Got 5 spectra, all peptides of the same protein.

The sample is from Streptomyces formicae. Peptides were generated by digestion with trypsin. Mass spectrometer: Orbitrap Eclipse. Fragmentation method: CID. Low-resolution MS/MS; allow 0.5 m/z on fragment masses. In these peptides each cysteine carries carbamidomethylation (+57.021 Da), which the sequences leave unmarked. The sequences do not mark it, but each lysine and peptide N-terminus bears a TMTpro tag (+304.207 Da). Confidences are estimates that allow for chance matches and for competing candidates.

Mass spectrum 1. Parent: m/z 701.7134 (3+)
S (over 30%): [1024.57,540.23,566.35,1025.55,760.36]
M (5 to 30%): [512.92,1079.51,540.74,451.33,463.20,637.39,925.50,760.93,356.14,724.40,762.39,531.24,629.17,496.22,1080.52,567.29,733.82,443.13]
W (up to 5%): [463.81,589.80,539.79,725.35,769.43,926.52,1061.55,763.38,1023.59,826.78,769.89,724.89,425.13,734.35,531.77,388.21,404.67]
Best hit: GTLWYVPEESADK
Probability: 99%
Fragment ions: 1024.57 b6; 540.23 y7^2+; 566.35 y2; 1025.55 b6 isotope; 760.36 b11-H2O^2+; 512.92 b6^2+; 1079.51 y7; 451.33 y1; 463.20 b2; 637.39 y3; 925.50 b5; 724.40 y4; 762.39 b4; 531.24 y7-H2O^2+; 1080.52 y7 isotope; 567.29 y2 isotope; 733.82 b10^2+; 589.80 y8^2+; 769.43 b11^2+; 926.52 b5 isotope; 1061.55 y7-H2O; 763.38 b4 isotope; 724.89 b10-H2O^2+

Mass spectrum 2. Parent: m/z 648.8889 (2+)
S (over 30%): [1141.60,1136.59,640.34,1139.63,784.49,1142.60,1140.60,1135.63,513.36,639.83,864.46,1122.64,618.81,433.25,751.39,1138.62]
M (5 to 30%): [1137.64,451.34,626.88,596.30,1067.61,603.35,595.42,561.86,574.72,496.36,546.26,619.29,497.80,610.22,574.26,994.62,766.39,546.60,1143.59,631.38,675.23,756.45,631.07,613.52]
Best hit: QLTHPLQR
Probability: 98%
Fragment ions: 640.34 parent-H2O^2+; 784.49 b4; 513.36 y4; 864.46 y7; 1122.64 b7; 433.25 b1; 751.39 y6; 561.86 b7^2+; 496.36 y4-NH3; 546.26 b2; 619.29 a3; 497.80 b6^2+; 994.62 b6; 766.39 b4-H2O; 756.45 a4

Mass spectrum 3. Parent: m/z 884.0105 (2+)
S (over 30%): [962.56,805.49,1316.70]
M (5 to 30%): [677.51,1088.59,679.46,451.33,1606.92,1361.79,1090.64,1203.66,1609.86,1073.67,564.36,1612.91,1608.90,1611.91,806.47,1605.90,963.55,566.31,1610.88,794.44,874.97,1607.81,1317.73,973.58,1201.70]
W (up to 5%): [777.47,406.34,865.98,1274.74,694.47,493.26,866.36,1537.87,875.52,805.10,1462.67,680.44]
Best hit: TSALQPADLDK
Probability: 99%
Fragment ions: 962.56 y6; 805.49 b5; 1316.70 b10; 677.51 b4; 1088.59 b8; 679.46 y3; 451.33 y1; 1361.79 y10; 1090.64 y7; 1203.66 y8; 1073.67 y7-NH3; 564.36 b3; 806.47 b5 isotope; 963.55 y6 isotope; 566.31 y2; 794.44 y4; 874.97 parent-H2O^2+; 1317.73 b10 isotope; 973.58 b7; 1201.70 b9; 406.34 b1; 1274.74 y9; 493.26 b2; 680.44 y3 isotope

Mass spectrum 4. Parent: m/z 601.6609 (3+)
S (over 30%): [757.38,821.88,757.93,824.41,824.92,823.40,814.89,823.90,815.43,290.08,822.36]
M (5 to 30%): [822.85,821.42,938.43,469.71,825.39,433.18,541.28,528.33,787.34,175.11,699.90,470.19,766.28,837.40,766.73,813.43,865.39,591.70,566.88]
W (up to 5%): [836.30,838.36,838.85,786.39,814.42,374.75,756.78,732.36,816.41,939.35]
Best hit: SGPWSFKDDR
Probability: 99%
Fragment ions: 757.38 b8^2+; 814.89 b9^2+; 290.08 y2; 528.33 b3-H2O; 175.11 y1; 699.90 b7^2+; 837.40 y4; 732.36 b4

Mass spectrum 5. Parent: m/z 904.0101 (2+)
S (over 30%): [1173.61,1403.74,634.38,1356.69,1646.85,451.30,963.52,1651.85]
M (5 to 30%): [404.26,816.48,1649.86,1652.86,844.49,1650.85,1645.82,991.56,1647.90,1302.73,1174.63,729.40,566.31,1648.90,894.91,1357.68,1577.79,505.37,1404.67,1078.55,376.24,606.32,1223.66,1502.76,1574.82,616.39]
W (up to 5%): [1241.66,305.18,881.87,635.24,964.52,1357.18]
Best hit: VTEPIFSYDK
Probability: 99%
Fragment ions: 1173.61 y7; 1403.74 y9; 634.38 b3; 1356.69 b9; 451.30 y1; 963.52 y5; 404.26 b1; 816.48 y4; 844.49 b5; 991.56 b6; 1302.73 y8; 1174.63 y7 isotope; 729.40 y3; 566.31 y2; 894.91 parent-H2O^2+; 505.37 b2; 1404.67 y9 isotope; 1078.55 b7; 376.24 a1; 606.32 a3; 1223.66 b8-H2O; 616.39 b3-H2O; 1241.66 b8; 635.24 b3 isotope; 964.52 y5 isotope

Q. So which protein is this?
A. Desferrioxamine E transporter (KY5_2920, A0A291Q8Q3).

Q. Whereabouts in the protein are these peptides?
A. SGPWSFKDDR (52-61), GTLWYVPEESADK (149-161), QLTHPLQR (177-184), TSALQPADLDK (295-305), VTEPIFSYDK (325-334).

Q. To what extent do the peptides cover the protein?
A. 15% coverage, from 52 of 355 residues.